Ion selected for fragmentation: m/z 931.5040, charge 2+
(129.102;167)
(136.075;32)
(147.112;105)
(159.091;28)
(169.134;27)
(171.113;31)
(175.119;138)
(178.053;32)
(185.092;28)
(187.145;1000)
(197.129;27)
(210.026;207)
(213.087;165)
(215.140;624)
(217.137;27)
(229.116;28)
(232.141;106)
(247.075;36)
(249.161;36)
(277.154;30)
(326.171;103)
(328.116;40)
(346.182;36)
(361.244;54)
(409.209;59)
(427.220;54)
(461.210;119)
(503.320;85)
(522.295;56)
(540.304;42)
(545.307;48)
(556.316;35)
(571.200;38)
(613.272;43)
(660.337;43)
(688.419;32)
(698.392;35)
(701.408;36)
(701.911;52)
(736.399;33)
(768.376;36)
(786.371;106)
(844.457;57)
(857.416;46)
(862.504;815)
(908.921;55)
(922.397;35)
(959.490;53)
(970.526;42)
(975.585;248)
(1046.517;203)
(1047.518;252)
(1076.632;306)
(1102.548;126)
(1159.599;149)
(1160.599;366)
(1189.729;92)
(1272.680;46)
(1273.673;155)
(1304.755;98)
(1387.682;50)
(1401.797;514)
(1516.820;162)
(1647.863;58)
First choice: TIMDPDLTLPYVAATLK, confident, 99%
PTMs: none; Precursor error: +1.5 ppm; Bond coverage: 11 of 16; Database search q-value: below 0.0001; Neutral mass: 1860.993 Da; Order not fixed by the main ion series: T1-I2, P10-V12, T15-L16
Matched peaks:
129.102 → y1-H2O
136.075 → imm Y
147.112 → y1
171.113 → internal VA
185.092 → internal DP-CO
187.145 → a2
197.129 → b2-H2O
213.087 → internal DP
215.140 → b2
247.075 → internal MD
326.171 → internal PDL
328.116 → internal DPD
346.182 → b3
361.244 → y3
427.220 → internal PDLT
461.210 → b4
503.320 → y5
540.304 → internal PDLTL
701.408 → y13^2
701.911 → y13^2 13C
786.371 → b7
862.504 → y8
975.585 → y9
1076.632 → y10
1189.729 → y11
1304.755 → y12
1401.797 → y13
1516.820 → y14
1647.863 → y15
Further peaks fit a co-eluting peptide: ASEGNELLSDAIDEAIGR, charge 2, m/z 930.45; its peaks: y1 175.119, y2 232.141, y5 545.307, y8 844.457, y10 1046.517, y11 1159.599, y12 1272.680

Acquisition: Proteins were proteolysed with trypsin. The instrument in this experiment was Q Exactive.